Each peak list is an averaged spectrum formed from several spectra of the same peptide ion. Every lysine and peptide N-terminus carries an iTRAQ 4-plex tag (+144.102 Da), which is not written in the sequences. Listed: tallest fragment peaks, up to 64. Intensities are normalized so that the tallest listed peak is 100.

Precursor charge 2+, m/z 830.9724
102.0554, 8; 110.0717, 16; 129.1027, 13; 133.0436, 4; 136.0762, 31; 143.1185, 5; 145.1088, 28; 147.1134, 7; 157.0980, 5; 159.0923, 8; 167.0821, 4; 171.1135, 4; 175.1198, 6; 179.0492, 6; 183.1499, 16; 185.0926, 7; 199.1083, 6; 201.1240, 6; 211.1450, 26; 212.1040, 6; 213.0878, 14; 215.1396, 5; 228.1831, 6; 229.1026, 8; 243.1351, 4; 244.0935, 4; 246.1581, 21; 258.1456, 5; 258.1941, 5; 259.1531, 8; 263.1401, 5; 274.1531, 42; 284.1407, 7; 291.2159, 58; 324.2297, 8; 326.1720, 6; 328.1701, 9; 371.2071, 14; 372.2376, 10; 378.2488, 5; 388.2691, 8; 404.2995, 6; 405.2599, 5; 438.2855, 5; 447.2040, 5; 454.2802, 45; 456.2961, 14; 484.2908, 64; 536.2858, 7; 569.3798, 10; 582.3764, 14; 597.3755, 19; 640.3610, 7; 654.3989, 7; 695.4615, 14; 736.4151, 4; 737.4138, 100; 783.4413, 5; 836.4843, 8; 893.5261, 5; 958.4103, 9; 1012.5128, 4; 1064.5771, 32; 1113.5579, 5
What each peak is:
* 102.0554 = Imm-E
* 136.0762 = Imm-Y
* 145.1088 = cleaved tag
* 159.0923 = Imm-W
* 183.1499 = int(PL-CO)
* 211.1450 = int(PL)
* 229.1026 = int(PM)
* 246.1581 = a1
* 274.1531 = b1
* 284.1407 = int(PW)
* 291.2159 = y1
* 324.2297 = int(PLI)
* 328.1701 = int(PMV)
* 371.2071 = b2
* 447.2040 = int(PWY)
* 454.2802 = y2
* 456.2961 = a3
* 484.2908 = b3
* 569.3798 = a4
* 597.3755 = b4
* 640.3610 = y3
* 737.4138 = y4
* 836.4843 = y5
* 1064.5771 = y7
Top candidate: EPLIPMVPWYK [near certain, 99%]
Formula: C76[13C]6H125N15[15N]2O17S; Bonds covered: 9 of 10; Residues whose order the peaks leave open: P5-M6

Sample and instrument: The sample analysed here came from Plasmodium falciparum. The spectra were recorded with HCD fragmentation.